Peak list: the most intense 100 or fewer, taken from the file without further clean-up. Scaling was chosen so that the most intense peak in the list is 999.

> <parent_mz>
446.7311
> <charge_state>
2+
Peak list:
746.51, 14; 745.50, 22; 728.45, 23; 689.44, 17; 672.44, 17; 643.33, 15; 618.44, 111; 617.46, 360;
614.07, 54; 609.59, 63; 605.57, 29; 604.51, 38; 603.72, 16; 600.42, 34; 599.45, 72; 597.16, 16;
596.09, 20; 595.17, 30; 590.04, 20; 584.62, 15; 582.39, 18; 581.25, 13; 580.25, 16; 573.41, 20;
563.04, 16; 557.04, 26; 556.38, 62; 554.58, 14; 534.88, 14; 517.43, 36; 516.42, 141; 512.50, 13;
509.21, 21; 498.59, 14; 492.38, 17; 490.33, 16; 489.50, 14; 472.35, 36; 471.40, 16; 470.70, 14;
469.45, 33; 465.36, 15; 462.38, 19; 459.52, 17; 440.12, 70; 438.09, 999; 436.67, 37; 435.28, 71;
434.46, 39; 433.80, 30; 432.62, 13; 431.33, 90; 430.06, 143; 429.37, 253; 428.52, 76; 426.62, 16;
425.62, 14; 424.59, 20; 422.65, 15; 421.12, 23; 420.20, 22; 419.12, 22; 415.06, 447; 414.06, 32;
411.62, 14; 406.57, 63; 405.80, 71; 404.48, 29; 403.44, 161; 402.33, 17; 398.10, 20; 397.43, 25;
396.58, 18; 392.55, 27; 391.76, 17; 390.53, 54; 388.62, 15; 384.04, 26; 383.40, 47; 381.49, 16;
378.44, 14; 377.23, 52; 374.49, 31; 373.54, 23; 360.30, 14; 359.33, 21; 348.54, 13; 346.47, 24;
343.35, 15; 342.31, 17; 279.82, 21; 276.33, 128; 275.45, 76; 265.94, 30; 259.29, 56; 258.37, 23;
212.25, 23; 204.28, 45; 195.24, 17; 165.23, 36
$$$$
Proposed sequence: M(ox)QTLGAAGK
Match probability: 0.99
Modifications: oxidation on M1; Chemical formula: C36H65N11O13S; Calculated mass: 891.4484 Da; Error: -0.8 ppm
Fragment ions: 204.28 (y2); 275.45 (y3); 403.44 (y5); 516.42 (y6); 617.46 (y7); 745.50 (y8); 276.33 (b2); 377.23 (b3); 618.44 (b6); 599.45 (y7-H2O); 359.33 (b3-H2O); 472.35 (b4-H2O); 438.09 (prec-H2O(2+)); 404.48 (y5 M+1); 517.43 (y6 M+1)

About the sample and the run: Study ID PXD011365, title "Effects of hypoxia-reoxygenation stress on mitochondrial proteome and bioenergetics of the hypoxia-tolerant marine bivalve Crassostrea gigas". Taxonomy: Magallana gigas. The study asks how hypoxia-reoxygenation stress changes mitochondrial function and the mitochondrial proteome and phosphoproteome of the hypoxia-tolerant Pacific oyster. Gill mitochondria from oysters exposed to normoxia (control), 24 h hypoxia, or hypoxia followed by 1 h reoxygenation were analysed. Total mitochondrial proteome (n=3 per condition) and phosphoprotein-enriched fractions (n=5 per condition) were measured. Conditions of this sample: material: gill mitochondria; extract: phosphoprotein-enriched mitochondrial proteins. Protein digestion was performed with trypsin. Fragment masses are of low resolution, good to about 0.5 m/z.